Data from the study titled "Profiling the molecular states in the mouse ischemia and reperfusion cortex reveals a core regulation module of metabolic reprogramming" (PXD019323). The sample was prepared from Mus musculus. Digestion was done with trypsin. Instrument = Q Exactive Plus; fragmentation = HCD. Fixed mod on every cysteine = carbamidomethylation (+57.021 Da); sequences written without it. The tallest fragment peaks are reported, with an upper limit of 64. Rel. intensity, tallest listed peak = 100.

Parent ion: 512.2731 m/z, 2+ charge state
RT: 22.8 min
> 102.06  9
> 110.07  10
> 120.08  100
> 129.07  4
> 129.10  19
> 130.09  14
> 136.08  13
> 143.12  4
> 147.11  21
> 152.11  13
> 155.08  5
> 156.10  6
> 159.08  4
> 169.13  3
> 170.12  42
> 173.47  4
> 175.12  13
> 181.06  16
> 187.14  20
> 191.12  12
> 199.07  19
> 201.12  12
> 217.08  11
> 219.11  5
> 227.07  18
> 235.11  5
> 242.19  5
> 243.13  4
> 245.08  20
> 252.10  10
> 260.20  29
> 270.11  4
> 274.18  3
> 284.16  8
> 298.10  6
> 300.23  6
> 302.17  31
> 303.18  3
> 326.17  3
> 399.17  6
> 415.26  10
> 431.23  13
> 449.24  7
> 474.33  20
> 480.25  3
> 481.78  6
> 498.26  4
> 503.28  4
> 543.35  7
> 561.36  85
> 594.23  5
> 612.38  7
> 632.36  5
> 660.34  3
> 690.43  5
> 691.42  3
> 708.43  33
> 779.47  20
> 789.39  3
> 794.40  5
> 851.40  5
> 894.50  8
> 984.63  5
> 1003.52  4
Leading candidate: EDAFSK(+86.04)LK
Confidence: probable
Theoretical neutral mass: 1022.5284 Da
Share of listed intensity explained: 65%
Bond coverage: 7 of 7
Source protein: Synaptotagmin-1 (Syt1, P46096)
Residues: 36-43
Taxon: Mus musculus
Neutral mass: 1022.532 Da
Residues the ladder does not order: none
Explained peaks: 147.11 = y1 +K | 260.20 = y2 +L | 474.33 = y3 +K(+86.04) | 561.36 = y4 +S | 708.43 = y5 +F | 779.47 = y6 +A | 894.50 = y7 +D | 245.08 = b2 +ED | 129.10 = y1-H2O | 130.09 = y1-NH3 | 242.19 = y2-H2O | 543.35 = y4-H2O | 690.43 = y5-H2O | 227.07 = b2-H2O | 298.10 = b3-H2O | 102.06 = a1 | 217.08 = a2 | 191.12 = internal AF-CO | 219.11 = internal AF | 235.11 = internal FS | 274.18 = internal SK(+86.04)-CO | 284.16 = internal SK(+86.04)-H2O | 302.17 = internal SK(+86.04) | 415.26 = internal SK(+86.04)L | 431.23 = internal FSK(+86.04)-H2O | 449.24 = internal FSK(+86.04) | 120.08 = imm(F)